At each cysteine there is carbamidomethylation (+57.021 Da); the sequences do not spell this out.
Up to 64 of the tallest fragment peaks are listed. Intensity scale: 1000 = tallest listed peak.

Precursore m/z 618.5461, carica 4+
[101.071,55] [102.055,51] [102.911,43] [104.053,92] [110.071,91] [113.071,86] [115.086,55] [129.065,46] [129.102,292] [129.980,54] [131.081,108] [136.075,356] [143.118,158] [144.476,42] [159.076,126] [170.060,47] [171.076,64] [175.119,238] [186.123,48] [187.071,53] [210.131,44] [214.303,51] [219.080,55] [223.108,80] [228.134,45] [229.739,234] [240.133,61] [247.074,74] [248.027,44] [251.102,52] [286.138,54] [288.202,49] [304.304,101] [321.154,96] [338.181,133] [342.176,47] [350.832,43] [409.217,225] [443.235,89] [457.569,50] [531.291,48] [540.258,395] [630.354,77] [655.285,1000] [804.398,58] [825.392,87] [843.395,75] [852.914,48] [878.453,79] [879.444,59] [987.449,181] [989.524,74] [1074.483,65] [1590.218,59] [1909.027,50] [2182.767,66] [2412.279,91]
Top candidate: GTGARPYTGKVGAEDADGIDMAYR
How sure: 90%
Mods: none
Formula: C104H163N31O37S
Calculated monoisotopic mass: 2470.1547 Da
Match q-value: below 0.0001
From protein: Alanine--tRNA ligase, cytoplasmic (AARS1, P49588)
Species: Homo sapiens
Observed mass: 2470.155 Da
Residues the ladder does not order: G1-T2, G3-R5, P6-T8, G9-D17, G18-I19
Annotation:
101.07 int GA-CO
102.06 imm E
104.05 imm M
129.07 int GA
131.08 a2
136.08 imm Y
159.08 b2
175.12 y1
186.12 int GK
187.07 int DA
219.08 int DM-CO
228.13 int VGA
247.07 int DM
286.14 int DGI
321.15 y2-NH3
338.18 y2
409.22 y3
443.24 b5
540.26 y4
655.29 y5
804.40 b8
825.39 y7

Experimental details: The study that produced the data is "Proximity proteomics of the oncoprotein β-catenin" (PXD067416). Material from Homo sapiens was analysed. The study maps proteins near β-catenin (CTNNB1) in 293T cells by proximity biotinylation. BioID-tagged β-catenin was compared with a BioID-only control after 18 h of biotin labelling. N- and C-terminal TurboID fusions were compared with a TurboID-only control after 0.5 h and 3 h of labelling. Experimental condition: strain: HEK293T; material: cells, streptavidin pull-down of biotinylated proteins; treatment: biotin; dose: 500 µM biotin; time: 3 h biotin labelling; medium: DMEM with 10% fetal bovine serum. Enzyme used for proteolysis: trypsin. Fragment spectra were generated by HCD and measured on LTQ Orbitrap Velos.